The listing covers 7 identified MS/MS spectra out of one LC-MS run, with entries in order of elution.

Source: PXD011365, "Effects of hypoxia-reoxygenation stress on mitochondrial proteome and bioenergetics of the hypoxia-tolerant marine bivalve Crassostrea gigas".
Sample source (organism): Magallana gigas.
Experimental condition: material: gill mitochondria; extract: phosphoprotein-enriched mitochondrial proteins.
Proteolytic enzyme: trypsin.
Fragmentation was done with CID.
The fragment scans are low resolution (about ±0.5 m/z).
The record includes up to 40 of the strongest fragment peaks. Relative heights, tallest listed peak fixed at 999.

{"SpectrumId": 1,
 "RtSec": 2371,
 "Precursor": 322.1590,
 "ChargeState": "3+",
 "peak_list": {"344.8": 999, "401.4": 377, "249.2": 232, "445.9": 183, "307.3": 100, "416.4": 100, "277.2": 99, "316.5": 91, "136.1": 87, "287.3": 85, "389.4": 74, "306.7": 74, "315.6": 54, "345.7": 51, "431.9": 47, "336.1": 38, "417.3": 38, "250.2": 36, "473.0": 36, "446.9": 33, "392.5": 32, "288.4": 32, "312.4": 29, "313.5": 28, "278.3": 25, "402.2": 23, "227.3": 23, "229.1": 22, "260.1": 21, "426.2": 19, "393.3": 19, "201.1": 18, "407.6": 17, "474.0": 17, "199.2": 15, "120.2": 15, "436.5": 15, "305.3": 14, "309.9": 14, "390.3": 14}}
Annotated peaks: 136.1 [imm Y] | 249.2 [a2] | 277.2 [b2] | 287.3 [y4^2] | 312.4 [y2] | 316.5 [parent-18^3] | 344.8 [y5^2] | 401.4 [y6^2]
Best hit: YIDFNHR
Match confidence: confident, 99%
Alternative assignments: none close
Formula: C44H61N13O12; Calculated monoisotopic mass: 963.4563 Da; Bonds covered: 4 of 6; Order not fixed by the main ion series: F4-N5, H6-R7

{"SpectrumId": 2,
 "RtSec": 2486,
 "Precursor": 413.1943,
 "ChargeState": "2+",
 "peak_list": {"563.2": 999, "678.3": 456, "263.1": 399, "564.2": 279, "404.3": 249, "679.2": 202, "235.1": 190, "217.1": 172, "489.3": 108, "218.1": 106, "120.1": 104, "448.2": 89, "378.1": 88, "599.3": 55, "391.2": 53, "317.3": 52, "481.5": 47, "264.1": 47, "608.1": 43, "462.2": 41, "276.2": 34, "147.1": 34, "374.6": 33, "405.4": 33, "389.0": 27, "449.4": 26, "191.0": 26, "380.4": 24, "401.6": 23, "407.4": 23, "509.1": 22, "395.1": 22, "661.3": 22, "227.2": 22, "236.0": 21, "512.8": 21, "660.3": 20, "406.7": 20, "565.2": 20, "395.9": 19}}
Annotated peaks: 147.1 [y1] | 218.1 [y2] | 235.1 [a2] | 263.1 [b2] | 317.3 [y3] | 378.1 [b3] | 404.3 [parent-18^2] | 448.2 [y4] | 449.4 [y4 13C] | 509.1 [b4] | 563.2 [y5] | 564.2 [y5 13C] | 608.1 [b5] | 660.3 [y6-18] | 678.3 [y6]
Best hit: FDDMVAK
Match confidence: confident, 99%
Alternative assignments: none close
Formula: C36H56N8O12S; Calculated monoisotopic mass: 824.3738 Da; Bonds covered: 6 of 6; Order not fixed by the main ion series: none

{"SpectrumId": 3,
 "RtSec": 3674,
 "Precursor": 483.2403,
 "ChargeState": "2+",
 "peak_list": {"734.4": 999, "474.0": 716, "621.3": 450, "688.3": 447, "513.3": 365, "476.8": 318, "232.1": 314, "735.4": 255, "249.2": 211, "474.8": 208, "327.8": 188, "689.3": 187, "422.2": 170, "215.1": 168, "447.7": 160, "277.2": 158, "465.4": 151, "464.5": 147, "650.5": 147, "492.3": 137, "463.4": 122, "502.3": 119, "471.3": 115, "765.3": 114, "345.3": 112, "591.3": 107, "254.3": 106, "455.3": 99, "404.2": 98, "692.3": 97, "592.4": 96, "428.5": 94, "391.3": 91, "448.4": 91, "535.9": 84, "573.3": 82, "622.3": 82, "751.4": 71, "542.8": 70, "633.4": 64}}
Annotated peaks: 232.1 [b2] | 345.3 [b3] | 391.3 [y3] | 447.7 [y7^2] | 474.0 [parent-18^2] | 492.3 [y4] | 621.3 [y5] | 622.3 [y5 13C] | 734.4 [y6] | 735.4 [y6 13C]
Best hit: AC[Carbamidomethyl]LETPFK
Match confidence: confident, 99%
Alternative assignments: none close
Formula: C43H68N10O13S; Calculated monoisotopic mass: 964.4688 Da; Bonds covered: 5 of 7; Order not fixed by the main ion series: P6-K8

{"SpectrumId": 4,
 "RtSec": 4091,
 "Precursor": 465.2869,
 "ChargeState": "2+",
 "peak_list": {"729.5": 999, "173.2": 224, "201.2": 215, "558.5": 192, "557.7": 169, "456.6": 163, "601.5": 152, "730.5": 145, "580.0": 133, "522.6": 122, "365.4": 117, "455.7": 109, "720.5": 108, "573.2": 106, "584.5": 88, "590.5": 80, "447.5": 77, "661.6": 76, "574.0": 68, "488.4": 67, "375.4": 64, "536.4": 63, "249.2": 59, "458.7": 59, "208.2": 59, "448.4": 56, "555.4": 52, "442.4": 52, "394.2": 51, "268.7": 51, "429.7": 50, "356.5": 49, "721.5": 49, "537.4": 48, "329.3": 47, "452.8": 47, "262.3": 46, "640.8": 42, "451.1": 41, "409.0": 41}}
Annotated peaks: 173.2 [a2] | 201.2 [b2] | 262.3 [y2] | 329.3 [b3] | 365.4 [y6^2] | 375.4 [y3] | 442.4 [b4] | 456.6 [parent-18^2] | 488.4 [y4] | 555.4 [b5] | 584.5 [y5-17] | 601.5 [y5] | 729.5 [y6] | 730.5 [y6 13C]
Best hit: TVQLLLDK
Match confidence: confident, 99%
Alternative assignments: none close
Formula: C42H76N10O13; Calculated monoisotopic mass: 928.5593 Da; Bonds covered: 5 of 7; Order not fixed by the main ion series: T1-V2, D7-K8

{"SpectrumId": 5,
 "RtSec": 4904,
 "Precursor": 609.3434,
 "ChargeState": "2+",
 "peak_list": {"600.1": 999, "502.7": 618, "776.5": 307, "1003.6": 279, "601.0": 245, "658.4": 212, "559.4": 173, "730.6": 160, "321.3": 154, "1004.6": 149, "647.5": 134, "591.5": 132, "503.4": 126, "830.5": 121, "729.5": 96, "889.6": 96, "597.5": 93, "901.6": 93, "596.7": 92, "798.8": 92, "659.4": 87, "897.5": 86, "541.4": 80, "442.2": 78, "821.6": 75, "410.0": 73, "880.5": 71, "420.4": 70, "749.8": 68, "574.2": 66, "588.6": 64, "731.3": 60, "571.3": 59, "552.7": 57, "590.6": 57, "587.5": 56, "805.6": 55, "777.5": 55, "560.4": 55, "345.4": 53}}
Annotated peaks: 321.3 [y3] | 420.4 [y4] | 442.2 [b4] | 502.7 [y9^2] | 571.3 [b5] | 600.1 [parent-18^2] | 647.5 [y6] | 776.5 [y7] | 777.5 [y7 13C] | 880.5 [b8-17] | 889.6 [y8] | 897.5 [b8] | 1003.6 [y9] | 1004.6 [y9 13C]
Best hit: LTNLENLVSSK
Match confidence: probable, 90%
Alternative assignments: none close
Formula: C52H92N14O19; Calculated monoisotopic mass: 1216.6663 Da; Bonds covered: 6 of 10; Order not fixed by the main ion series: L1-T2, N6-L7, S9-K11

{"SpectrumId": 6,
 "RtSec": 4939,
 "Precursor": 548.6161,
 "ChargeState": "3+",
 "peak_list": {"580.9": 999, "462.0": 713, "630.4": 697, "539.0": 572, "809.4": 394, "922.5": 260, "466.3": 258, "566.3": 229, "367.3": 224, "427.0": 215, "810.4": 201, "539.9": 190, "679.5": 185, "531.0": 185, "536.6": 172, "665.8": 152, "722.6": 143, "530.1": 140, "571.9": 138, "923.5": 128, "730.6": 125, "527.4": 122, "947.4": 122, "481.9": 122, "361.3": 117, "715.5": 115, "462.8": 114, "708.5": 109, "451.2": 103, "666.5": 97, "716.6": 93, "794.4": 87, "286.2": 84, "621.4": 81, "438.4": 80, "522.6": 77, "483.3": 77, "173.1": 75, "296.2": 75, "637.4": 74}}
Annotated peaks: 173.1 [a2] | 286.2 [a3] | 296.2 [b3-18] | 367.3 [b4-18] | 451.2 [y3] | 466.3 [b5-18] | 483.3 [b10^2] | 527.4 [a6] | 531.0 [b11-18^2] | 566.3 [y4] | 571.9 [y10-18^2] | 580.9 [y10^2] | 621.4 [y11-18^2] | 630.4 [y11^2] | 665.8 [y12^2] | 679.5 [y5] | 722.6 [y13^2] | 794.4 [y6] | 947.4 [b10-18]
Best hit: EALAVAHSADLDYIR
Match confidence: confident, 99%
Alternative assignments: none close
Formula: C72H114N20O24; Calculated monoisotopic mass: 1642.8315 Da; Bonds covered: 8 of 14; Protein: BtpA family membrane complex biogenesis protein (A0A8W8JV69); Protein positions: 250-264; Species: Magallana gigas; Order not fixed by the main ion series: E1-A2, A6-A9, Y13-R15

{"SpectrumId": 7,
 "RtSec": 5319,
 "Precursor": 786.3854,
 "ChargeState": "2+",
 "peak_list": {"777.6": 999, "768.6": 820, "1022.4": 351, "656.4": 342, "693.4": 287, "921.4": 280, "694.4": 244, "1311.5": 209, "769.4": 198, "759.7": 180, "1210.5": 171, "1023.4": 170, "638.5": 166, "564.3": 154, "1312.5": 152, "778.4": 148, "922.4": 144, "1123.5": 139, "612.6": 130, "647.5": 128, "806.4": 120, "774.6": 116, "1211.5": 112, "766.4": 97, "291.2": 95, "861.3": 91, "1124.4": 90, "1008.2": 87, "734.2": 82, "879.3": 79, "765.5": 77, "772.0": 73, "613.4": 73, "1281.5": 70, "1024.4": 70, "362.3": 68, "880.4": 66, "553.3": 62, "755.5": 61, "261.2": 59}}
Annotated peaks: 261.2 [b2] | 291.2 [y3] | 362.3 [b3] | 553.3 [y10-18^2] | 564.3 [y5] | 647.5 [y12-18^2] | 656.4 [y12^2] | 693.4 [y6] | 766.4 [b7] | 777.6 [parent-18^2] | 806.4 [y7] | 879.3 [b8] | 921.4 [y8] | 922.4 [y8 13C] | 1022.4 [y9] | 1023.4 [y9 13C] | 1123.5 [y10] | 1124.4 [y10 13C] | 1210.5 [y11] | 1211.5 [y11 13C] | 1281.5 [b11] | 1311.5 [y12] | 1312.5 [y12 13C]
Best hit: FLTSTTDIEC[Carbamidomethyl]IGSK
Match confidence: confident, 99%
Alternative assignments: none close
Formula: C67H110N16O25S; Calculated monoisotopic mass: 1570.7549 Da; Bonds covered: 9 of 13; Order not fixed by the main ion series: F1-L2, C10-I11, G12-K14